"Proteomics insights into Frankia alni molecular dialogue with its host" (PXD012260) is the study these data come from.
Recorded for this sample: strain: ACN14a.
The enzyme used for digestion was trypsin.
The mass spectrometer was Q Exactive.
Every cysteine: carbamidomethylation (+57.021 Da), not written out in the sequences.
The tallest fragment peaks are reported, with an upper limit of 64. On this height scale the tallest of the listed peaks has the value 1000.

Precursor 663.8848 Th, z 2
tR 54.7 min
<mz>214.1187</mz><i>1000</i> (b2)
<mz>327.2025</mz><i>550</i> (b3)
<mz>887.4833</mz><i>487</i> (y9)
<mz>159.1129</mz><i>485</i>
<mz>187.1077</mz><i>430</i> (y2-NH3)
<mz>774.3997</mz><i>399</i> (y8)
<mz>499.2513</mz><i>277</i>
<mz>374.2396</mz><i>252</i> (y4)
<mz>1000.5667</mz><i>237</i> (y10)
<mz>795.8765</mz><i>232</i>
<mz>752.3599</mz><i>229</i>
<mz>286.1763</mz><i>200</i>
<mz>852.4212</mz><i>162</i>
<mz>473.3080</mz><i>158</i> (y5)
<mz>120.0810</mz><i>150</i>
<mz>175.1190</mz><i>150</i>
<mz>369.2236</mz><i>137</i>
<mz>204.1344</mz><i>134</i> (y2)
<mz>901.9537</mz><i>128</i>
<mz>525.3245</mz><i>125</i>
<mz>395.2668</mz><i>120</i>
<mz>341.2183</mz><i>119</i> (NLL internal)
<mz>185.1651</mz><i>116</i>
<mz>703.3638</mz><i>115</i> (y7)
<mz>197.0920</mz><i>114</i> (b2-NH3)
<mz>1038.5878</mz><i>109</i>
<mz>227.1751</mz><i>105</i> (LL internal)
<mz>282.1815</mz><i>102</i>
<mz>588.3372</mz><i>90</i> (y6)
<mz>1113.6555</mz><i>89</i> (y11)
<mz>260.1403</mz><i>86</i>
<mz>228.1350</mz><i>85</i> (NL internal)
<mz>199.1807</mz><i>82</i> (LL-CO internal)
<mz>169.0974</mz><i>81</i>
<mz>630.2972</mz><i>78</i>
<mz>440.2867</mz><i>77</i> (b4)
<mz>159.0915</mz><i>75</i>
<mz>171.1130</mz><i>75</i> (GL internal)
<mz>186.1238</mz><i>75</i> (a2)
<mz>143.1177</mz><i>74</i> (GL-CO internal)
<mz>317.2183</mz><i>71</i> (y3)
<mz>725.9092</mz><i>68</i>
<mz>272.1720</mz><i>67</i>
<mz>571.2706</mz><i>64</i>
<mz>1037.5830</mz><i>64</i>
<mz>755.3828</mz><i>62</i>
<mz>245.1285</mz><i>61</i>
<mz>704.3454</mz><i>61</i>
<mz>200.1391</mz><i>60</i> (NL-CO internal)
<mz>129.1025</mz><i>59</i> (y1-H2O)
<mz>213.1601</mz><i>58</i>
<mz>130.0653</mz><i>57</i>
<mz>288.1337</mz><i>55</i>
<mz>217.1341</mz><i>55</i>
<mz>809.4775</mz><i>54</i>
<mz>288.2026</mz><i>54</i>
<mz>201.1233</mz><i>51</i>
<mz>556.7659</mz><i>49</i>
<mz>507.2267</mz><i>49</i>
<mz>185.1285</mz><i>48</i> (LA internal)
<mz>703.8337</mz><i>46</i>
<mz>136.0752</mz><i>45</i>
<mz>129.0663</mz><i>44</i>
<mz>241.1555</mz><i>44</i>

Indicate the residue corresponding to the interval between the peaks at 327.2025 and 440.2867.
Subtraction gives 113.0842, which matches the residue mass of leucine or isoleucine (L/I) (113.0841).

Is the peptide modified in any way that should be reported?
No, none to report.

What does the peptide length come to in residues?
13 amino acid residues.

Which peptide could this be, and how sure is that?
VNLLLADDVGLGK (confidence 99%)